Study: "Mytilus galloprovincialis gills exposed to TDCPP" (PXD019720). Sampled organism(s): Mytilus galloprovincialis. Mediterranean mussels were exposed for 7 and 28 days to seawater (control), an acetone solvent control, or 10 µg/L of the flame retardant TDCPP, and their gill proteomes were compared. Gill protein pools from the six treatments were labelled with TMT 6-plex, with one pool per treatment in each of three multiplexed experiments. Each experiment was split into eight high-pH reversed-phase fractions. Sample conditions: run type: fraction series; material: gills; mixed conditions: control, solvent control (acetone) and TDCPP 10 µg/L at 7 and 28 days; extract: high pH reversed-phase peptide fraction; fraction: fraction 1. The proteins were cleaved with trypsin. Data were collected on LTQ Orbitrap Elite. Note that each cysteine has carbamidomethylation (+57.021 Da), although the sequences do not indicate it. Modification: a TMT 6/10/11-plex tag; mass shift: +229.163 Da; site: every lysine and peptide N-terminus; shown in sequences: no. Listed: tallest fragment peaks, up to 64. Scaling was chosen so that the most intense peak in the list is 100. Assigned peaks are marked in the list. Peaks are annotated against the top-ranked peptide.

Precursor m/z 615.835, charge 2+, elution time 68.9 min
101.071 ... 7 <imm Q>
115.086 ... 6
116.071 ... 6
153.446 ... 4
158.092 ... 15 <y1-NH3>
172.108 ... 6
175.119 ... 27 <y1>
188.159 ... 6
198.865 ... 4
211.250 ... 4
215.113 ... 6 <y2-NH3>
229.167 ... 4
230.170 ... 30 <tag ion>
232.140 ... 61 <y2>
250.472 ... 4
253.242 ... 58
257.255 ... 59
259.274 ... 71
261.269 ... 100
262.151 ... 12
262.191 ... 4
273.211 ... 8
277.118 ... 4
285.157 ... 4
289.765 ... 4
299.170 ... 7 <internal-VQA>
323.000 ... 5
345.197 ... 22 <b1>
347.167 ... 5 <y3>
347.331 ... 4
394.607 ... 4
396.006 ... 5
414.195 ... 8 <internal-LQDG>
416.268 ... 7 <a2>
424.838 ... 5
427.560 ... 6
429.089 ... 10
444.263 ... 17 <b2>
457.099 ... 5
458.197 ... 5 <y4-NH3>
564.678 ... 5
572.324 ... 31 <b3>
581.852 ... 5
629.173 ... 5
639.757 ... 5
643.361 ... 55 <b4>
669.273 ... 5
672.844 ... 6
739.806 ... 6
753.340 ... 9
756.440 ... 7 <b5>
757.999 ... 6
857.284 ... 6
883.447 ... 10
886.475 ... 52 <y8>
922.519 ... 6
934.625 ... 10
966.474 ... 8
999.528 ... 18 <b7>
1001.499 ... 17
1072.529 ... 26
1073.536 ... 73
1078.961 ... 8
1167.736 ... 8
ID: DVQALQDGR (almost certain, 99%)
Modifications: only the fixed ones
Theoretical neutral mass: 1229.6567 Da
Share of listed intensity explained: 37%
Bond coverage: 8 of 8
Protein's organism: Mytilus galloprovincialis
Residues whose order the peaks leave open: none